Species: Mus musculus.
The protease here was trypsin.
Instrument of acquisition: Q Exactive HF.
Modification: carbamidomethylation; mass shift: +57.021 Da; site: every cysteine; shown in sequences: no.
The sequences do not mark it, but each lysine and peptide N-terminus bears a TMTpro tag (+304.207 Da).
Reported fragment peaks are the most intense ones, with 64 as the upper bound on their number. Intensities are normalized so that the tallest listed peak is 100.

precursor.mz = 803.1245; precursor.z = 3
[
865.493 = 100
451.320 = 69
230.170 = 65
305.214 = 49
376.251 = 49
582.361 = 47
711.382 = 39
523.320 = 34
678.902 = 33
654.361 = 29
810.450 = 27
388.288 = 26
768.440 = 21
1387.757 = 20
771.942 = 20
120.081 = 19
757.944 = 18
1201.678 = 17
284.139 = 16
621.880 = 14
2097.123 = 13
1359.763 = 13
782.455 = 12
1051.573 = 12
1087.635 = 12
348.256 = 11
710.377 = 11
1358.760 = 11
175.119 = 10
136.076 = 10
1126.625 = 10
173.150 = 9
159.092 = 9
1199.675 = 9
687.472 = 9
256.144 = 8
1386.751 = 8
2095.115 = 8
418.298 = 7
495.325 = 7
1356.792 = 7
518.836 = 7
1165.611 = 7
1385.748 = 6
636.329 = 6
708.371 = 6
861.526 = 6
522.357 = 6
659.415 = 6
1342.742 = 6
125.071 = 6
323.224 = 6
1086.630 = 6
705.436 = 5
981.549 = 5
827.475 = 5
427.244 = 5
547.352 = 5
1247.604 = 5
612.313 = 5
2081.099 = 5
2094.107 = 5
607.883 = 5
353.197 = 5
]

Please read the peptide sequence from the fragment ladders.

With a charge of 3+, the precursor at m/z 803.1245 amounts to 2406.352 Da as a neutral molecule.

Here is the y series, read from the C-terminus and starting from water plus a proton (19.018):
y1 451.320: +432.302 = K(+304.21)
y2 582.361: +131.041 = M
y3 768.440: +186.079 = W
y4 865.493: +97.053 = P
y5 1051.573: +186.080 = W
y6 1165.611: +114.038 = N
Going from the last y ion to the whole peptide (MH+): 1241.75 = an open gap

With a proton (1.007) as the starting point, the b ladder from the N-terminus reads:
b1 376.251: +375.244 = A with the terminal +304.21
b2 523.320: +147.069 = F
b3 654.361: +131.041 = M
b4 711.382: +57.021 = G
b5 810.450: +99.068 = V
b7 1356.792: +546.342 = a gap consistent with K(+304.21) + N

From b 810.450, y 1165.611 and the neutral mass: 432.31 = K(+304.21)

The peptide comes out as AFMGVKNWPWMK, calculated mass 2406.353 Da.

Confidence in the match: 99%
Identified fragments:
| m/z | ion |
|---|---|
| 120.081 | imm(F) |
| 159.092 | imm(W) |
| 256.144 | internal WP-CO |
| 284.139 | internal WP |
| 305.214 | tag ion |
| 348.256 | a1 |
| 376.251 | b1 |
| 451.320 | y1 |
| 495.325 | a2 |
| 523.320 | b2 |
| 547.352 | internal KN |
| 582.361 | y2 |
| 621.880 | b6 2+ |
| 654.361 | b3 |
| 678.902 | b7 2+ |
| 711.382 | b4 |
| 768.440 | y3 |
| 771.942 | b8 2+ |
| 782.455 | a5 |
| 810.450 | b5 |
| 865.493 | y4 |
| 1051.573 | y5 |
| 1165.611 | y6 |
| 1356.792 | b7 |